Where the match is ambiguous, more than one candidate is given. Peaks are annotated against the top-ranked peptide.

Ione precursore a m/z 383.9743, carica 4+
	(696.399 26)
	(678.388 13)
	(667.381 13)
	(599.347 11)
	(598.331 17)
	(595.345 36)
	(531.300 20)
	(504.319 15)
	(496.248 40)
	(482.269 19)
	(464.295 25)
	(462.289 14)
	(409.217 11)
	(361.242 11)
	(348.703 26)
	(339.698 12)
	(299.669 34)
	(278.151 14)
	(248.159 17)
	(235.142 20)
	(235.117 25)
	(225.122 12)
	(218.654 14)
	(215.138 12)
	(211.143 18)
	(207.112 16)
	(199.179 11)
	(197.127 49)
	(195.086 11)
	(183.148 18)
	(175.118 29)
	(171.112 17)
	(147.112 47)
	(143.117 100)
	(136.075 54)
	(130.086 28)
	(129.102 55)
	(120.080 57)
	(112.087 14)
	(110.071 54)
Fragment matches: 147.11: y1 | 248.16: y2 | 361.24: y3 | 462.29: y4 | 599.35: y5 | 696.40: y6 | 348.70: y6^2 | 129.10: y1-H2O | 130.09: y1-NH3 | 678.39: y6-H2O | 339.70: y6-H2O^2 | 225.12: b2-H2O | 496.25: b4-H2O | 215.14: a2 | 482.27: int. LDRP | 110.07: immonium H | 112.09: immonium R-NH3
Best hit: ELDRPLIPHTLTK
Confidence in the match: 0.99
Modified residues: none | Elemental formula: C69H117N19O20 | Theoretical neutral mass: 1531.8722 Da | Bonds covered: 6 of 12 | Protein: Proline rich mitotic checkpoint control factor (PRCC, A0A671VWI3) | Measured neutral mass: 1531.868 Da | Residues the ladder does not order: E1-I7

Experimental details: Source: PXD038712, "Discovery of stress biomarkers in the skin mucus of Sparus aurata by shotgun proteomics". Sampled organism(s): Sparus aurata. The sample: material: skin mucus; treatment: hypoxia. Protease: trypsin. Spectra from Q Exactive.